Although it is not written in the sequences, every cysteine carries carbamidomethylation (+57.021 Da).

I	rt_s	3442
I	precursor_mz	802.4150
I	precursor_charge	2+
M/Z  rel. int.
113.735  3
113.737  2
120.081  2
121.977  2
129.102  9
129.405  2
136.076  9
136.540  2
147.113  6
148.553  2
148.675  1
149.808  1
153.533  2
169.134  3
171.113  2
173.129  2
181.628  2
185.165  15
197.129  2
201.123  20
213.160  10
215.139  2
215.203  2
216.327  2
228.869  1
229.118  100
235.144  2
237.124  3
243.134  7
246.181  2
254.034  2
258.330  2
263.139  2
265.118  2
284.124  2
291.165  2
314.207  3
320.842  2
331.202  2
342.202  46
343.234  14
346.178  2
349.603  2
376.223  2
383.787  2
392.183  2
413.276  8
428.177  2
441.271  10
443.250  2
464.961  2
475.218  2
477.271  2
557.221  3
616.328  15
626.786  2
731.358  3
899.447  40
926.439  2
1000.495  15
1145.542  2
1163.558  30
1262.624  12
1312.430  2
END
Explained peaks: {"129.102": "y1-H2O", "136.076": "imm. Y", "147.113": "y1", "169.134": "PV-CO internal", "185.165": "IV-CO internal", "197.129": "PV internal", "201.123": "a2", "213.160": "IV internal", "215.139": "EI-CO internal", "229.118": "b2", "235.144": "VY-CO internal", "237.124": "YT-CO internal", "243.134": "EI internal", "246.181": "y2", "263.139": "VY internal", "265.118": "YT internal", "284.124": "PAD internal", "314.207": "a3", "342.202": "b3", "343.234": "y3", "376.223": "IVY internal", "413.276": "a4", "428.177": "PADGS internal", "441.271": "b4", "477.271": "IVYT internal", "557.221": "PADGSE internal", "616.328": "y6", "731.358": "y7", "899.447": "y9", "1000.495": "y10", "1145.542": "y11-H2O", "1163.558": "y11", "1262.624": "y12"}
Matches:
1. VEIVYTPADGSEPVK, probability 0.99
Monoisotopic mass: 1602.8141 Da | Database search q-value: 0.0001 | Observed mass: 1602.815 Da

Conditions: Proteolytic enzyme: trypsin. Analysis was carried out on Q Exactive.